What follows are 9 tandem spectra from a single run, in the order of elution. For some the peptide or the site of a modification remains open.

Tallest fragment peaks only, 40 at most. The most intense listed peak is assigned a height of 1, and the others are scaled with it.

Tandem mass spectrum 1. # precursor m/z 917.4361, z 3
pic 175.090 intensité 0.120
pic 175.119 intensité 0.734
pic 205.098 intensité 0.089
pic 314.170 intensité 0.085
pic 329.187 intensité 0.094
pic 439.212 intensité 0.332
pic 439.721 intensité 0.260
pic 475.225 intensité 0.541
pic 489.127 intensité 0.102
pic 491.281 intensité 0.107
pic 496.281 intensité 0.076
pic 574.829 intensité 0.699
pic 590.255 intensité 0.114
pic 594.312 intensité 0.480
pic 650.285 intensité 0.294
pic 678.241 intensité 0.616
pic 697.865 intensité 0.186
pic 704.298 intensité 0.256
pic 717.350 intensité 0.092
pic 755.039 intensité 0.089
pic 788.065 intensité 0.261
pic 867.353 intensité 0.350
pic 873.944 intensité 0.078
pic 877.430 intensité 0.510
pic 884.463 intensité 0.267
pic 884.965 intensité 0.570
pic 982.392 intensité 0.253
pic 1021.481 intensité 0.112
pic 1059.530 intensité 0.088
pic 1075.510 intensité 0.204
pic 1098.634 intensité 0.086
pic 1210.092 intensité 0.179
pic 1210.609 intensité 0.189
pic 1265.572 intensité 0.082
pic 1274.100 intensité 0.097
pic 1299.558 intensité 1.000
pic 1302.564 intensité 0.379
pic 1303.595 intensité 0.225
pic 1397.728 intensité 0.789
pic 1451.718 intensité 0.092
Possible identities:
  AMQSDVVLRPDTVAEDGSPADGAHGPR as its M+2 isotope (toss-up, 50%)
  AMQ[+0.9840]SDVVLRPDTVAEDGSPADGAHGPR as its M+1 isotope (long shot, 10%)
Either deamidation, or the instrument picked a heavier isotope.
Peak identities under the best match:
- 175.090: a2
- 175.119: y1
- 314.170: int(DVV)
- 329.187: y3
- 439.212: y9++
- 594.312: y6
- 697.865: b13-H2O++
- 877.430: y9
- 1021.481: y11
- 1265.572: y13

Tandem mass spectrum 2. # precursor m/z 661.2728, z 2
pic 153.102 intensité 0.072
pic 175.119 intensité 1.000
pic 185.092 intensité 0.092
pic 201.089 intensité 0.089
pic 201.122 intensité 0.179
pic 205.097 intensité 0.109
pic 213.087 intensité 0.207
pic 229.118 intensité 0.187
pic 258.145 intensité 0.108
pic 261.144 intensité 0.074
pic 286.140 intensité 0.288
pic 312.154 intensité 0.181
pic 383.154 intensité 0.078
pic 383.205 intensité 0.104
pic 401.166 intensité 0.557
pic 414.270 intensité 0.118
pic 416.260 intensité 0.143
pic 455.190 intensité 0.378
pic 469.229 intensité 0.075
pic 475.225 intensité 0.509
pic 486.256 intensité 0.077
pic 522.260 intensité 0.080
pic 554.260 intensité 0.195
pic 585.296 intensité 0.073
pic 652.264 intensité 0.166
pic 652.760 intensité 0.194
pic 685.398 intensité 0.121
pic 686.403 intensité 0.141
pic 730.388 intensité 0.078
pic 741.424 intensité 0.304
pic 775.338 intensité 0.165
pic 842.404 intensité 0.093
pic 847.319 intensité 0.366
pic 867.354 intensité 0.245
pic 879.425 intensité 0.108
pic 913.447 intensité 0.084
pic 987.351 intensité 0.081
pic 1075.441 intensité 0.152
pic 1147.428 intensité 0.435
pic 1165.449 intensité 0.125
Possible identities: unknown

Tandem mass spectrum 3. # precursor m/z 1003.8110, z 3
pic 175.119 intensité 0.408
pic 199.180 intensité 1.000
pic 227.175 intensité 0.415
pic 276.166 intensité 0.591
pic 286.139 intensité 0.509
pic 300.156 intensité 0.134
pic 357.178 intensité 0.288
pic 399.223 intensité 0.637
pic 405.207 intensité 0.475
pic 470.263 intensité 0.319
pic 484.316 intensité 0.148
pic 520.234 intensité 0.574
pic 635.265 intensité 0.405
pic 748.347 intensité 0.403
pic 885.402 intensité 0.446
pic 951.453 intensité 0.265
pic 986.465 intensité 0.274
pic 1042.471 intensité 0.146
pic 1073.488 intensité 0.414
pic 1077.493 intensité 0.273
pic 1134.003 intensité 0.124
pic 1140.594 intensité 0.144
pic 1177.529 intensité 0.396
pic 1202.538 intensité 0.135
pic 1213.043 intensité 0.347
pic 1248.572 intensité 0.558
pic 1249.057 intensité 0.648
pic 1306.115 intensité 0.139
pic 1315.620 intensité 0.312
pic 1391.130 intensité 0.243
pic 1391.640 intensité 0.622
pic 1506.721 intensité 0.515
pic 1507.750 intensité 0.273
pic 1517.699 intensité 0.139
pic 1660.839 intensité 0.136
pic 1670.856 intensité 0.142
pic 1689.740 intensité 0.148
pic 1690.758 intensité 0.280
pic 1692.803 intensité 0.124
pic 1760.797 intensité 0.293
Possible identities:
  LLGDLAAAEAGHQATASDLESTHLDDETR as its M+2 isotope (near certain, 99%)
Order taken from the database: G3-D4, A8-E9, A10-Q13, T15-A16, S17-D18
Peak identities:
- 175.119: y1
- 199.180: a2
- 227.175: b2
- 276.166: y2
- 286.139: int(LGD)
- 300.156: int(DLA)
- 357.178: int(GDLA)
- 399.223: b4
- 405.207: y3
- 520.234: y4
- 635.265: y5
- 748.347: y6
- 885.402: y7
- 986.465: y8
- 1073.488: y9
- 1077.493: y20++
- 1177.529: y22++
- 1202.538: y10
- 1213.043: y23++
- 1248.572: y24++
- 1315.620: y11
- 1391.130: y27++
- 1391.640: y27++ isotope
- 1517.699: y13
- 1689.740: y15
- 1692.803: b18
- 1760.797: y16

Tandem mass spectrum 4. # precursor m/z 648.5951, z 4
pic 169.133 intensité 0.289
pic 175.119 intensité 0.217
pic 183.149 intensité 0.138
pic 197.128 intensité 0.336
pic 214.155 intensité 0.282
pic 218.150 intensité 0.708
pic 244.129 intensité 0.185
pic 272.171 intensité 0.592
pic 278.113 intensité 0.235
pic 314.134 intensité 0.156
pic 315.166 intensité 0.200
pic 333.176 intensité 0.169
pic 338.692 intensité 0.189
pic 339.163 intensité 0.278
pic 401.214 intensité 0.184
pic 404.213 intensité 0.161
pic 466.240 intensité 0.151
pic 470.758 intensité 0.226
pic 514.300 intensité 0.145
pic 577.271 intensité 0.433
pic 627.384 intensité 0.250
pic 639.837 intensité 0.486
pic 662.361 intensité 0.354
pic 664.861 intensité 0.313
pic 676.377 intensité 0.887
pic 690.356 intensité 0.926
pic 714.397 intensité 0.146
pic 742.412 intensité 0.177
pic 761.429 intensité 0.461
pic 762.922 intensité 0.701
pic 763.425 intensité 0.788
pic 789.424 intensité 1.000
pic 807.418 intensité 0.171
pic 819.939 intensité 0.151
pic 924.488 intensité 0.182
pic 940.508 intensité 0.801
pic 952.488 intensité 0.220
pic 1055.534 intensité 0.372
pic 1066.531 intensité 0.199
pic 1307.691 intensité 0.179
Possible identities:
  RFESGIVYNPVTLRPDQTIADAK as its M+1 isotope (very likely, 90%)
Order taken from the database: R1-G5, T12-I19, A22-K23
Peak identities:
- 218.150: y2
- 315.166: y3-H2O
- 333.176: y3
- 404.213: y4
- 577.271: b5
- 662.361: a6
- 664.861: y12++
- 690.356: b6
- 714.397: y13++
- 761.429: a7
- 762.922: y14++
- 763.425: y14++ isotope
- 789.424: b7
- 819.939: y15++
- 924.488: a8
- 952.488: b8
- 1066.531: b9

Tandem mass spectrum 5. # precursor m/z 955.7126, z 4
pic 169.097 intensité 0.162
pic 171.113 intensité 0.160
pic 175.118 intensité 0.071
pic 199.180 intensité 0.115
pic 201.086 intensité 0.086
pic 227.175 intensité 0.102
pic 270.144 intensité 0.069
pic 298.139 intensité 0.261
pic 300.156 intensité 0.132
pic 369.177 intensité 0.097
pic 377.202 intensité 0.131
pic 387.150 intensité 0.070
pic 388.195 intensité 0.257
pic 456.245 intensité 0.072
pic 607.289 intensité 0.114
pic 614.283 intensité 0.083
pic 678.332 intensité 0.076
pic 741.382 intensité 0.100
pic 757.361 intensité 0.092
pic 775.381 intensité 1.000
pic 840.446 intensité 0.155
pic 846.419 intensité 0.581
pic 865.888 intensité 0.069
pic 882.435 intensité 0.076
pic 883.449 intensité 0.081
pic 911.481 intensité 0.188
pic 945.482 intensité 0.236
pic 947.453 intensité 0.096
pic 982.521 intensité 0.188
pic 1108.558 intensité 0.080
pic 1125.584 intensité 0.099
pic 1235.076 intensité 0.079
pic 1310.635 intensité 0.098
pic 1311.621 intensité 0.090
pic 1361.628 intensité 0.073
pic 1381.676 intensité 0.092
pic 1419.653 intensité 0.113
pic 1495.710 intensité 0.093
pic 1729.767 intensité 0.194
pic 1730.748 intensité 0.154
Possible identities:
  LIAEADQVAAPAEAGQSFDRPELDTDYVAPATETEK as its M+1 isotope (very likely, 90%)
Order taken from the database: A3-Q7, P11-A14, G15-D26, T32-E33, T34-K36
Peak identities:
- 169.097: int(AP)
- 171.113: int(VA)
- 199.180: a2
- 201.086: int(AE)
- 227.175: b2
- 270.144: int(PAT)
- 298.139: int(PAE)
- 369.177: int(APAE)
- 377.202: y3
- 387.150: int(AEAD)
- 388.195: y7++
- 607.289: y5
- 678.332: y6
- 741.382: b7
- 775.381: y7
- 840.446: b8
- 846.419: y8
- 911.481: b9
- 945.482: y9
- 982.521: b10
- 1108.558: y10
- 1235.076: y22++
- 1361.628: y25-H2O++

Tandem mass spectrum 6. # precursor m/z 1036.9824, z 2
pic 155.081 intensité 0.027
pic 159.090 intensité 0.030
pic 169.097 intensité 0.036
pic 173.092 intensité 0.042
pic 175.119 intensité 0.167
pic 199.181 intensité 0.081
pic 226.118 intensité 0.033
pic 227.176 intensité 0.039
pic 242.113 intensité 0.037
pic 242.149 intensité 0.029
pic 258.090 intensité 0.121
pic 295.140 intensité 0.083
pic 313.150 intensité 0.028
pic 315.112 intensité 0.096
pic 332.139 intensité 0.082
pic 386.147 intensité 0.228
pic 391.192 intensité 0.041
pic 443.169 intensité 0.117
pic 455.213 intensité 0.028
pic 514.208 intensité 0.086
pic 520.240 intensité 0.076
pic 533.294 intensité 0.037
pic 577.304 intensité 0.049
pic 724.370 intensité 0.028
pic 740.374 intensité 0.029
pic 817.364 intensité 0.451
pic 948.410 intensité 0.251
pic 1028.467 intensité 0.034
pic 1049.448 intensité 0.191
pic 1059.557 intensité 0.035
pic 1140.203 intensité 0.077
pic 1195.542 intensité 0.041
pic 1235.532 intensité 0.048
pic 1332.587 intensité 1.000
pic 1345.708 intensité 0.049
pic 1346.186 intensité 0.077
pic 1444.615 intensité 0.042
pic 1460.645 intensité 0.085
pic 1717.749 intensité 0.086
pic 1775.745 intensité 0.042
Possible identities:
  LLAGPC[+57.0215]QPWTMPAEETDR as its M+1 isotope (near certain, 99%)
Order taken from the database: A3-G4, P5-C6, P12-E14, T16-D17
Peak identities:
- 155.081: int(GP)
- 159.090: W immonium
- 169.097: int(PA)
- 175.119: y1
- 199.181: a2
- 226.118: int(QP)
- 227.176: b2
- 242.149: int(LAG)
- 258.090: int(PC[+57.0215])
- 315.112: int(GPC[+57.0215])
- 386.147: int(PC[+57.0215]Q)
- 391.192: y3
- 443.169: int(GPC[+57.0215]Q)
- 520.240: y4
- 740.374: b7
- 817.364: y7
- 948.410: y8
- 1049.448: y9
- 1235.532: y10
- 1332.587: y11
- 1460.645: y12
- 1717.749: y14

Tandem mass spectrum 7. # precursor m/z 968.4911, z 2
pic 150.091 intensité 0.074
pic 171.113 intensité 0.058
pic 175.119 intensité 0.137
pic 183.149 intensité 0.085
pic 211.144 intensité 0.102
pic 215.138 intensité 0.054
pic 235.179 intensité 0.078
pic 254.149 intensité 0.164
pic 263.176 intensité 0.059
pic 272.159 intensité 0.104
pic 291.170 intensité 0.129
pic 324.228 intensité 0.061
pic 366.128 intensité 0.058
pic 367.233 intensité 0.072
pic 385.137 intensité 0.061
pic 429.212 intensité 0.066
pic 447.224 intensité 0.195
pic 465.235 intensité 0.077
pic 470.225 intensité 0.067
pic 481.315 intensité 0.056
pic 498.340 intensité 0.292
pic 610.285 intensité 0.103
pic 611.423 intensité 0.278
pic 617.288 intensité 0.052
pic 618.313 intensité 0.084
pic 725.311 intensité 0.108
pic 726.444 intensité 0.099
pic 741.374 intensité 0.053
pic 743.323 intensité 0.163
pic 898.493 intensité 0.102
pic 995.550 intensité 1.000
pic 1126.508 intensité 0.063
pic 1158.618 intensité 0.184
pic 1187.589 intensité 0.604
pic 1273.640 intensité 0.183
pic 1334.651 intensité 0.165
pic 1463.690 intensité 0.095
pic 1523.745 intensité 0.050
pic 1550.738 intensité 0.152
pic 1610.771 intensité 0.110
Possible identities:
  GLTISEFPETLEAAEATR as its M+1 isotope (very likely, 90%)
Order taken from the database: G1-L2, P8-E12, A13-T17
Peak identities:
- 171.113: b2
- 175.119: y1
- 254.149: b3-H2O
- 272.159: b3
- 367.233: b4-H2O
- 618.313: y6
- 1187.589: y11
- 1334.651: y12
- 1463.690: y13
- 1550.738: y14

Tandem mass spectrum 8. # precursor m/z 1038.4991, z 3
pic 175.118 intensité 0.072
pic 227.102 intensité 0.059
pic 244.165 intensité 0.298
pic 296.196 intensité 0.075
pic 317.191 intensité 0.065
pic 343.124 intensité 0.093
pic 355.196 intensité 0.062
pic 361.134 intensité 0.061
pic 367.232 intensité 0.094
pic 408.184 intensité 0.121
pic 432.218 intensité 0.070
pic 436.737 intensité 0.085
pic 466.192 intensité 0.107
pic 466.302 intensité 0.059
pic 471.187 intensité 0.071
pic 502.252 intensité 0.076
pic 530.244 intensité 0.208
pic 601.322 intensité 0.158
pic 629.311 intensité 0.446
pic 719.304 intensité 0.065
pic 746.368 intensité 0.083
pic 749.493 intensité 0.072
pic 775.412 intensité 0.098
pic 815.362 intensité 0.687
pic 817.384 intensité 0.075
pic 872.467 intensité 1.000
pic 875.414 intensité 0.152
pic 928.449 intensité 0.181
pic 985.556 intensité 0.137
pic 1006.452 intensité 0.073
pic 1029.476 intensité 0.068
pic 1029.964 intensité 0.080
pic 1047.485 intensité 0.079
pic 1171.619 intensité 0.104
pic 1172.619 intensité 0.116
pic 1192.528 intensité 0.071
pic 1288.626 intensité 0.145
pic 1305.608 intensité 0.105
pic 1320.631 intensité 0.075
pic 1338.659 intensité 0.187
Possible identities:
  TDSGIASYAAPEKDLYEMGEIPPMGFVPK (very likely, 90%)
Order taken from the database: T1-G4, A6-M18, G19-E20, P23-V27, P28-K29
Peak identities:
- 244.165: y2
- 343.124: b4-H2O
- 355.196: int(PEK)
- 361.134: b4
- 436.737: y8++
- 530.244: int(PPMGF)
- 629.311: int(PPMGFV)
- 746.368: int(PEKDLY)
- 775.412: y7
- 872.467: y8
- 985.556: y9
- 1171.619: y11
- 1172.619: y11 isotope
- 1320.631: y24++

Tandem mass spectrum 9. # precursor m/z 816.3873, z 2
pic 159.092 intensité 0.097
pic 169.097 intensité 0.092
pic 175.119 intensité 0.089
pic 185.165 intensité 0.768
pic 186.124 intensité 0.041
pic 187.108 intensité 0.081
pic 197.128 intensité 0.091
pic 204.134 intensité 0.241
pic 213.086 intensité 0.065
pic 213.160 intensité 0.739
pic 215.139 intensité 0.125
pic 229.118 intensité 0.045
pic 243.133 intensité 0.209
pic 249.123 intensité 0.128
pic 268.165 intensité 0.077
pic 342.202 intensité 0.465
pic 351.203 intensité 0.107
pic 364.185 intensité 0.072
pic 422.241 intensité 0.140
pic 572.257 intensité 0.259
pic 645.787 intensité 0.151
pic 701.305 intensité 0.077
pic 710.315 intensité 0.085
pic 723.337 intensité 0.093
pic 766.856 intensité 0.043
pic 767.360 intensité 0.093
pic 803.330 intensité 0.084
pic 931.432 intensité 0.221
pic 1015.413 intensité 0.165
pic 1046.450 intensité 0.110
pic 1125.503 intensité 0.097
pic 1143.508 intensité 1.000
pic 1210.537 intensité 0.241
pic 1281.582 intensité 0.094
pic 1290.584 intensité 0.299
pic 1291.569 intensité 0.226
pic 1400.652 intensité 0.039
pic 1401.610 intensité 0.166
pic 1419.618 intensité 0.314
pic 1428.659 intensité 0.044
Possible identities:
  VLEFPDSVWDAFGK + a sodium ion in place of a proton (+21.982 Da) (site open) (very likely, 90%)
Peak identities:
- 159.092: W immonium
- 185.165: a2
- 186.124: y2-H2O
- 187.108: y2-NH3
- 204.134: y2
- 213.160: b2
- 215.139: int(LE-CO)
- 243.133: int(LE)
- 342.202: b3
- 351.203: y3
- 422.241: y4
- 572.257: y10++
- 645.787: y11++
- 701.305: y12-H2O++
- 710.315: y12++
- 723.337: b6
- 766.856: y13++
- 1046.450: y9
- 1125.503: y10-H2O
- 1143.508: y10
- 1210.537: b10
- 1281.582: b11
- 1290.584: y11
- 1400.652: a12
- 1401.610: y12-H2O
- 1419.618: y12
- 1428.659: b12

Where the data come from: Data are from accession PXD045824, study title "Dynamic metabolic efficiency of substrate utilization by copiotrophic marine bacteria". Species listed for the study: Alteromonas macleodii and Ruegeria pomeroyi DSS-3. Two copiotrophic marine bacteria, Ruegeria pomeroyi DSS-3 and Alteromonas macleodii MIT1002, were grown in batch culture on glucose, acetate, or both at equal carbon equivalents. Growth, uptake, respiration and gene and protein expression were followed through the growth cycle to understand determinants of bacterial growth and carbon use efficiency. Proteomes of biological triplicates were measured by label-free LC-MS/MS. Recorded for this sample: strain: DSS-3; material: cells; medium: acetate. The peptides result from digestion with trypsin. MS used: Orbitrap Fusion.